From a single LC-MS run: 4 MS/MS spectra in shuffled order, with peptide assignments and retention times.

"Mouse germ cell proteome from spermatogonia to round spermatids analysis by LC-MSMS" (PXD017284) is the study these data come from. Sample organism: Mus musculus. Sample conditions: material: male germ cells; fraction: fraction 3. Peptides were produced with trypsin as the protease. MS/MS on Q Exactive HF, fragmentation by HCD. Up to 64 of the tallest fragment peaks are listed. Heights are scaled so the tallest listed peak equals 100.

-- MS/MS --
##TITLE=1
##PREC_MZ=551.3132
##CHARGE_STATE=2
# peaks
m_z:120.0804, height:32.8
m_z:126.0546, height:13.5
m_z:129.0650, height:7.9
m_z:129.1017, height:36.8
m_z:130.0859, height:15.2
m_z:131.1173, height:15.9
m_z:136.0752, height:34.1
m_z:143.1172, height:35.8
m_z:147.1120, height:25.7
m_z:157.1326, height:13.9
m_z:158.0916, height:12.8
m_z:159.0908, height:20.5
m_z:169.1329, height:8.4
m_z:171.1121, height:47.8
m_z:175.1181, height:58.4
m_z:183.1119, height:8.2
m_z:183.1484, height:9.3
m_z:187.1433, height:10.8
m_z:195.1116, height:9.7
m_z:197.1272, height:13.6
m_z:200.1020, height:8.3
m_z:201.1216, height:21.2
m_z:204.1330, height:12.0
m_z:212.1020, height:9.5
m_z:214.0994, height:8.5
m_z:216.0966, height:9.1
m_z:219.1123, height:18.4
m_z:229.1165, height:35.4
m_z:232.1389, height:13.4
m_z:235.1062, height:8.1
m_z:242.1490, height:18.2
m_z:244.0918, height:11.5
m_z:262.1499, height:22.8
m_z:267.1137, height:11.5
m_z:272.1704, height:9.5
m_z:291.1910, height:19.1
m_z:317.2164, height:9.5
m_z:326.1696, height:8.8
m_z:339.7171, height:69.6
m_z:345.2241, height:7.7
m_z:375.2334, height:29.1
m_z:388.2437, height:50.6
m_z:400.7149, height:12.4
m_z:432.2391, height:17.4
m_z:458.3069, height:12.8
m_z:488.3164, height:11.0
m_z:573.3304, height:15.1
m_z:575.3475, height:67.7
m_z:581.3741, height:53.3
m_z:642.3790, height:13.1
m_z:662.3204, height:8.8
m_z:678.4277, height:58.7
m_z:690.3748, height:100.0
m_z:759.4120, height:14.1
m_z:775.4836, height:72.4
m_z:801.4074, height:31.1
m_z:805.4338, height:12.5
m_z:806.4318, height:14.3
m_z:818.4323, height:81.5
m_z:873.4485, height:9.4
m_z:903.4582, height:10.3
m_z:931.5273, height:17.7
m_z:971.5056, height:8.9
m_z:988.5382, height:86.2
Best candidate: IGLQDSLLSR (confidence 99%)
Annotated peaks:
143.1172 → a2+
158.0916 → y1-NH3+
171.1121 → b2+
175.1181 → y1+
262.1499 → y2+
375.2334 → y3+
400.7149 → y7-H2O++
488.3164 → y4+
575.3475 → y5+
690.3748 → y6+
801.4074 → y7-NH3+
818.4323 → y7+
971.5056 → y9-NH3+
988.5382 → y9+
RT (min): 58.4

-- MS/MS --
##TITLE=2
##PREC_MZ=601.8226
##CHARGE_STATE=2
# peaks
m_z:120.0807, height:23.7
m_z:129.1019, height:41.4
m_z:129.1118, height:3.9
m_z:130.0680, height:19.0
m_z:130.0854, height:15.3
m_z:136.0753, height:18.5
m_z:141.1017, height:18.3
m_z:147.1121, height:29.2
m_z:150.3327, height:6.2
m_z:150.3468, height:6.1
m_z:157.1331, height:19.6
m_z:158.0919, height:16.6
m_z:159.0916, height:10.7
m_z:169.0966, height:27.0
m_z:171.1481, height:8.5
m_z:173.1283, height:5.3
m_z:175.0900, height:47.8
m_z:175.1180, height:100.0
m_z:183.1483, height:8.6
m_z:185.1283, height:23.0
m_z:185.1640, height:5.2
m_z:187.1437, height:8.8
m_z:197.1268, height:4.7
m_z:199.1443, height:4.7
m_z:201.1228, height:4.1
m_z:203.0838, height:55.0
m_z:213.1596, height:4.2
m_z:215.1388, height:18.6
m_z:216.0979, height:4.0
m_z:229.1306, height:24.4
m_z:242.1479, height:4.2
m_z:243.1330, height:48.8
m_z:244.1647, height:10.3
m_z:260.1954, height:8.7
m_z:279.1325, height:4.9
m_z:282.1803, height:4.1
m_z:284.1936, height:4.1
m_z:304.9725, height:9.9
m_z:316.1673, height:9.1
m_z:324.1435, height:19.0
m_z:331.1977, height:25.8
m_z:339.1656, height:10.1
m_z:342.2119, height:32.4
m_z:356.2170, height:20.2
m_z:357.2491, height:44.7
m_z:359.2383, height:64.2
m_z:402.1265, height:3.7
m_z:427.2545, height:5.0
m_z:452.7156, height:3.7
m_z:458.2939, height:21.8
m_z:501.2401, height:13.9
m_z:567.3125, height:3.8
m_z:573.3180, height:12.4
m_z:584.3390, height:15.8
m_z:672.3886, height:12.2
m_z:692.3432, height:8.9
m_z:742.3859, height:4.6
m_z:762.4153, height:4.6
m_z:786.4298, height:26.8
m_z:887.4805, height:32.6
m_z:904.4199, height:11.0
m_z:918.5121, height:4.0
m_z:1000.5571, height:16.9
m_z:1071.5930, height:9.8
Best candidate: MALTNVDTPLK (confidence 99%)
Annotated peaks:
129.1019 → y1-H2O+
130.0854 → y1-NH3+
147.1121 → y1+
175.0900 → a2+
203.0838 → b2+
260.1954 → y2+
316.1673 → b3+
357.2491 → y3+
458.2939 → y4+
573.3180 → y5+
672.3886 → y6+
786.4298 → y7+
887.4805 → y8+
1000.5571 → y9+
1071.5930 → y10+
RT (min): 51.7

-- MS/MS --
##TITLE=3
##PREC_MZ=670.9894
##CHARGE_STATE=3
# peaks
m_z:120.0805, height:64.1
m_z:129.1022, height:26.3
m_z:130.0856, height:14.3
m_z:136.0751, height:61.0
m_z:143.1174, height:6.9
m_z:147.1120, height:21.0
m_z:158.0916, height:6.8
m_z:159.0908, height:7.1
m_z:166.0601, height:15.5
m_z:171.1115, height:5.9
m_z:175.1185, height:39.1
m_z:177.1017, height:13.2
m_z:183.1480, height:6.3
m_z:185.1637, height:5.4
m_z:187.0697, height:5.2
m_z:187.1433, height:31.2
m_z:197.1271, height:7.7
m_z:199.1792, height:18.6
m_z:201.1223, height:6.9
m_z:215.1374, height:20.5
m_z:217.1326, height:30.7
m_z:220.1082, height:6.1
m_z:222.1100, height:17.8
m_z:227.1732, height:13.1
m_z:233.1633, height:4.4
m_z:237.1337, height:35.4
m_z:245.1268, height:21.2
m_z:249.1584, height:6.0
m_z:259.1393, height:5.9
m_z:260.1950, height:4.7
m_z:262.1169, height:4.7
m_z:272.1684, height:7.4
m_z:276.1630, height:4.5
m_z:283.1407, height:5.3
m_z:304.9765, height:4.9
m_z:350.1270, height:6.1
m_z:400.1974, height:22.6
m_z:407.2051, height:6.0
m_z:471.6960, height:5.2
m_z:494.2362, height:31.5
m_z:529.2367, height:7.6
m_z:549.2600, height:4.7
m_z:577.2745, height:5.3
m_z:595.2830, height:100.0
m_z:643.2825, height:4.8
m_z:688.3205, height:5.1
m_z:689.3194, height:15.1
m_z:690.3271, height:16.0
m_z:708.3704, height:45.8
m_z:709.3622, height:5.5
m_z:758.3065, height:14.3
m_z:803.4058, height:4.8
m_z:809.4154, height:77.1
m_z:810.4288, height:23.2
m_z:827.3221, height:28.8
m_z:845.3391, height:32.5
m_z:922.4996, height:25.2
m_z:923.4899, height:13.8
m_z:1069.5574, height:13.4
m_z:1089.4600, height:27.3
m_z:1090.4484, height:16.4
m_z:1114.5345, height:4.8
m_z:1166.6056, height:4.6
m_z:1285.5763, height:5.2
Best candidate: VHYENN(deam)SPFLTITSMTR (confidence 95%); VHYEN(deam)NSPFLTITSMTR (confidence 5%)
The fragments leave the site open.
Annotated peaks under the best match:
120.0805 → imm F
136.0751 → imm Y
158.0916 → y1-NH3+
175.1185 → y1+
187.1433 → internal LT-CO
197.1271 → internal LT-H2O
215.1374 → internal LT
217.1326 → internal PF-CO
237.1337 → b2+
245.1268 → internal PF
259.1393 → y2-NH3+
276.1630 → y2+
400.1974 → b3+
407.2051 → y3+
471.6960 → b8++
494.2362 → y4+
529.2367 → b4+
577.2745 → y5-H2O+
595.2830 → y5+
643.2825 → b5+
708.3704 → y6+
758.3065 → b6+
809.4154 → y7+
827.3221 → b7-H2O+
845.3391 → b7+
922.4996 → y8+
1069.5574 → y9+
1089.4600 → b9+
1166.6056 → y10+
1285.5763 → b11-H2O+
RT (min): 72.7

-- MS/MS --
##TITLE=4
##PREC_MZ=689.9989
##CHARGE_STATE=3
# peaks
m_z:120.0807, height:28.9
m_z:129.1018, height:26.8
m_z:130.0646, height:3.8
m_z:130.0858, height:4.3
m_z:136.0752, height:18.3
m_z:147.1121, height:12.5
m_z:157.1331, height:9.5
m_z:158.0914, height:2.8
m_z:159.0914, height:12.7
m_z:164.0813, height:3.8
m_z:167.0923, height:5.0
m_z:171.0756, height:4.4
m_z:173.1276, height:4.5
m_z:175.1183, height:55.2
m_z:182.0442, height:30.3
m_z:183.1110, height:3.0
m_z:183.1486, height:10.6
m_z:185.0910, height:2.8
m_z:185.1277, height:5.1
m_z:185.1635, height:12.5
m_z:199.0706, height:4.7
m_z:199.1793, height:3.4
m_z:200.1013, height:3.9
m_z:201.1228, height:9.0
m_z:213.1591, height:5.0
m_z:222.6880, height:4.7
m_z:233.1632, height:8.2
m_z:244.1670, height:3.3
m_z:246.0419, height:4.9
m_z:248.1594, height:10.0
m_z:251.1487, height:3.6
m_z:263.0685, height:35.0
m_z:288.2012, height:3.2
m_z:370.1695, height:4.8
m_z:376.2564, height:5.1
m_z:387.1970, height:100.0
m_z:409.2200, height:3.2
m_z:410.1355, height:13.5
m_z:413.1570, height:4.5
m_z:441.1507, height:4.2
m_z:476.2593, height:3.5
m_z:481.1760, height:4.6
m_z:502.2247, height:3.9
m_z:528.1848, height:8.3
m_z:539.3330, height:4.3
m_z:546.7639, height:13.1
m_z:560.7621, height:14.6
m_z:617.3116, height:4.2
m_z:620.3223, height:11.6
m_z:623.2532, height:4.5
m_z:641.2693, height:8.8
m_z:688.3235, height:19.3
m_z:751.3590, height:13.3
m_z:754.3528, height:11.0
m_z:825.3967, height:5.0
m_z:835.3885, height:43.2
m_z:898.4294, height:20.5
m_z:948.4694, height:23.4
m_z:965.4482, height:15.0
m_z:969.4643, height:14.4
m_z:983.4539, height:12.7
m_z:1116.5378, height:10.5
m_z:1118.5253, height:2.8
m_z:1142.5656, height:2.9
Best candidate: N(deam)GMHSLIATGHLFSVDPDR (confidence 98%)
Annotated peaks:
120.0807 → imm F
157.1331 → internal IA-CO
158.0914 → y1-NH3+
173.1276 → internal SL-CO
175.1183 → y1+
183.1110 → internal SL-H2O
185.1277 → internal IA
201.1228 → internal SL
251.1487 → internal HL
370.1695 → y3-NH3+
387.1970 → y3+
409.2200 → internal TGHL
413.1570 → a4+
441.1507 → b4+
502.2247 → y4+
528.1848 → b5+
560.7621 → b11++
617.3116 → b12++
623.2532 → b6-H2O+
641.2693 → b6+
688.3235 → y6+
754.3528 → b7+
825.3967 → b8+
835.3885 → y7+
948.4694 → y8+
965.4482 → b10-H2O+
983.4539 → b10+
1142.5656 → y10+
RT (min): 73.4